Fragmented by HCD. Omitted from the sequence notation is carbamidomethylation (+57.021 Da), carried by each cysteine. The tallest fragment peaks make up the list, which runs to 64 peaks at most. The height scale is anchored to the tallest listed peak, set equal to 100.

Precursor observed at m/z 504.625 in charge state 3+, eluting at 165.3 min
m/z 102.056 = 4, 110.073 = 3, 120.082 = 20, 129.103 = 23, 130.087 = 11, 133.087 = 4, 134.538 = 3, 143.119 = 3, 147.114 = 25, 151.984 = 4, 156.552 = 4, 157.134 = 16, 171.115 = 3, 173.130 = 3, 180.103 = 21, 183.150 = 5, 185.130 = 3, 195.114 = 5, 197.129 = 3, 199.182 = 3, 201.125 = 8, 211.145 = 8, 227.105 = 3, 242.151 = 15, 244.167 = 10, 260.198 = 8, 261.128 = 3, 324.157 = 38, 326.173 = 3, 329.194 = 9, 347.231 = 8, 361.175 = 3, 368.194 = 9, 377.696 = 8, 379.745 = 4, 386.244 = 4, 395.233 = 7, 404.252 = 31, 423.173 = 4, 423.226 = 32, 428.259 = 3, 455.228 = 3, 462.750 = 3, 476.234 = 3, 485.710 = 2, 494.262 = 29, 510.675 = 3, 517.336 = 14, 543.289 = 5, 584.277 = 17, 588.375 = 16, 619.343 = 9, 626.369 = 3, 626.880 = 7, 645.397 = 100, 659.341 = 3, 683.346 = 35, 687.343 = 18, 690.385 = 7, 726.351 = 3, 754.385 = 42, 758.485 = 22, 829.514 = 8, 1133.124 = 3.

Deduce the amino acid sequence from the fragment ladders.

The precursor sits at m/z 504.625 with charge 3+, so the neutral mass is 1510.853 Da.

We read the y series from the C-terminus, starting from water plus a proton (19.018):
y1 147.114: +128.096 = K
y2 260.198: +113.084 = L/I
y3 347.231: +87.033 = S
y4 404.252: +57.021 = G
y5 517.336: +113.084 = L/I
y6 588.375: +71.039 = A
y7 645.397: +57.022 = G
y8 758.485: +113.088 = L/I
y9 829.514: +71.029 = A
What remains between the final y ion and the whole peptide (MH+)? 682.35 = a gap that this step does not resolve

The b-ion series, read from the N-terminus, with a start of 1.007 (one proton):
b2 261.128: +260.121 = a gap that may be L/I + M(+15.99), or P + Y (this step gives no order)
b 584.277: +323.149 = a gap that may be H + W (this step gives no order)
b 683.346: +99.069 = V
b 754.385: +71.039 = A

From these steps alone: {260.121}{323.149}VALGALGSLK. L stands for leucine or isoleucine, which have the same mass.

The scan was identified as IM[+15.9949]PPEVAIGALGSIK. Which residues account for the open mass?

- IM[+15.9949]: calculated 260.119, observed 260.121
- PPE: calculated 323.148, observed 323.149
The whole peptide comes to 1510.843 Da, against 1510.853 measured.

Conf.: confident, 99%
What each peak is:
y1 147.114
y2 260.198
y3 347.231
y4 404.252
y5 517.336
y6 588.375
y7 645.397
y8 758.485
y8(2+) 379.745
y9 829.514
y13(2+) 626.369
b2 261.128
b5 584.277
b6 683.346
b7 754.385
y1-18 129.103
y1-17 130.087
y4-18 386.244
b2-64 197.129
b6-64 619.343
b7-64 690.385
int(VA-28) 143.119
int(AI-28) 157.134
int(VA) 171.115
int(SI-28) 173.130
int(AI) 185.130
int(PP) 195.114
int(SI) 201.125
int(PE) 227.105
int(AIG) 242.151
int(PPE) 324.157
int(PEV) 326.173
int(PPEV) 423.226
int(PPEVA) 494.262
immonium E 102.056